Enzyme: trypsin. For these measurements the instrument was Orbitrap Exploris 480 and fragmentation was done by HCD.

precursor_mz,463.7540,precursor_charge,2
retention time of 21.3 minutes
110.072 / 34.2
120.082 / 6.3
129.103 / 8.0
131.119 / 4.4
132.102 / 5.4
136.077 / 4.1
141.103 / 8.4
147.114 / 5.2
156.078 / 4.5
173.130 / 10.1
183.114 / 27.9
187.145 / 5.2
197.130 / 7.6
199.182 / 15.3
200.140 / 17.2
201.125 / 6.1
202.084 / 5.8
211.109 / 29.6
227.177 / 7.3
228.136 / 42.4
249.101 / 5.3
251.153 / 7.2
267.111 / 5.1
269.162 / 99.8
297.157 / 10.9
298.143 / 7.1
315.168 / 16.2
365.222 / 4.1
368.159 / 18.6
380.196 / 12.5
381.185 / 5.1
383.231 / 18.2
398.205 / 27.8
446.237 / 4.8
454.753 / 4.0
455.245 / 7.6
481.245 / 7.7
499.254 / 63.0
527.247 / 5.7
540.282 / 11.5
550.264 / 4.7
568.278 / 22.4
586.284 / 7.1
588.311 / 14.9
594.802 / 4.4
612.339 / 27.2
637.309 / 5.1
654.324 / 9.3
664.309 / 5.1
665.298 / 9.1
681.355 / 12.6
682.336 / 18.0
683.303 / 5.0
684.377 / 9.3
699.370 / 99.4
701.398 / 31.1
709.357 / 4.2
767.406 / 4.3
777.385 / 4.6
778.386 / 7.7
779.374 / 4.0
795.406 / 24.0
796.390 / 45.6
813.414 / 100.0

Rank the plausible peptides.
{"INSLTEHL": 0.99}

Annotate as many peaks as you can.
813.414 (y7), 269.162 (y2), 699.370 (y6), 499.254 (y4), 796.390 (y7-NH3), 228.136 (b2), 110.072 (imm H), 211.109 (b2-NH3), 183.114 (internal SL-H2O), 398.205 (y3), 612.339 (y5), 795.406 (b7), 368.159 (internal TEH), 200.140 (a2), 315.168 (b3), 681.355 (y6-H2O), 380.196 (y3-H2O), 297.157 (b3-H2O), 173.130 (internal SL-CO), 481.245 (y4-H2O), 455.245 (precursor-NH3 2+), 251.153 (y2-H2O), 298.143 (b3-NH3), 201.125 (internal SL), 202.084 (internal NS), 132.102 (y1), 249.101 (internal EH-H2O), 267.111 (internal EH), 767.406 (a7), 454.753 (precursor-H2O 2+)

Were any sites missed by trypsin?
There are none.

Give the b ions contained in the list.
b2, b3 and b7.

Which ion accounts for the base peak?
m/z 813.414 corresponds to y7, i.e. the last 7 residues (NSLTEHL), charge 1+.

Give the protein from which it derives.
Small ribosomal subunit protein uS15 (rpsO, A0A6N7IQZ4, Desulfofundulus thermobenzoicus), residues 36 to 43 (not unique: other genes encoding it, 1).